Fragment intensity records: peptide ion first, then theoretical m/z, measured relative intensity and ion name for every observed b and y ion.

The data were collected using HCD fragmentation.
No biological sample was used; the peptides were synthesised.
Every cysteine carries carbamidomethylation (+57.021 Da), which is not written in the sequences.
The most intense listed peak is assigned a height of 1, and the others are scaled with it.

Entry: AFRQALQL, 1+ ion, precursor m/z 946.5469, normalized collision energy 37
```text
219.1128: 0.34 <b2>
260.1605: 0.13 <y2>
375.2139: 1.00 <b3>
503.2725: 0.17 <b4>
574.3096: 0.13 <b5>
687.3937: 0.28 <b6>
815.4523: 0.23 <b7>
```

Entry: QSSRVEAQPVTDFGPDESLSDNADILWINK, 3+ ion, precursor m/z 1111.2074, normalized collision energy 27
```text
147.1128: 0.06 <y1>
216.0979: 0.01 <b2>
261.1557: 0.35 <y2>
374.2398: 0.33 <y3>
443.7225: 0.08 <b8(2+)>
459.2310: 0.03 <b4>
492.2489: 0.07 <b9(2+)>
541.7831: 0.07 <b10(2+)>
558.2994: 0.03 <b5>
560.3191: 0.49 <y4>
592.3069: 0.05 <b11(2+)>
649.8204: 0.07 <b12(2+)>
673.4032: 0.27 <y5>
687.3420: 0.06 <b6>
723.3546: 0.03 <b13(2+)>
751.8654: 0.05 <b14(2+)>
758.3792: 0.15 <b7>
786.4872: 0.10 <y6>
800.3917: 0.01 <b15(2+)>
886.4377: 1.00 <b8>
901.5142: 0.08 <y7>
915.4494: 0.13 <y16(2+)>
922.4265: 0.04 <b17(2+)>
943.9601: 0.11 <y17(2+)>
965.9425: 0.04 <b18(2+)>
972.5513: 0.07 <y8>
983.4905: 0.02 <b9>
1017.4944: 0.05 <y18(2+)>
1022.4846: 0.03 <b19(2+)>
1075.0078: 0.01 <y19(2+)>
1082.5588: 0.23 <b10>
1086.5942: 0.09 <y9>
1125.5317: 0.02 <y20(2+)>
1183.6066: 0.10 <b11>
1201.6212: 0.11 <y10>
1216.0541: 0.03 <b23(2+)>
1223.5923: 0.15 <y22(2+)>
1273.5675: 0.04 <b24(2+)>
1288.6532: 0.35 <y11>
1298.6335: 0.26 <b12>
1330.1095: 0.04 <b25(2+)>
1386.6516: 0.04 <b26(2+)>
1387.6614: 0.03 <y25(2+)>
1401.7373: 0.13 <y12>
1445.7019: 0.18 <b13>
1488.7693: 0.14 <y13>
1502.7234: 0.19 <b14>
1617.8119: 0.02 <y14>
1829.8916: 0.05 <y16>
1886.9131: 0.06 <y17>
```

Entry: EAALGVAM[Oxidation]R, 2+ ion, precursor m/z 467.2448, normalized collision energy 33
```text
175.1190: 0.11 <y1>
201.0870: 0.43 <b2>
246.6336: 0.01 <y4(2+)>
272.1241: 0.34 <b3>
322.1544: 0.05 <y2>
331.6863: 0.08 <y6(2+)>
367.2049: 0.09 <y7(2+)>
393.1915: 0.34 <y3>
492.2599: 0.15 <y4>
549.2814: 1.00 <y5>
662.3654: 0.17 <y6>
733.4025: 0.12 <y7>
```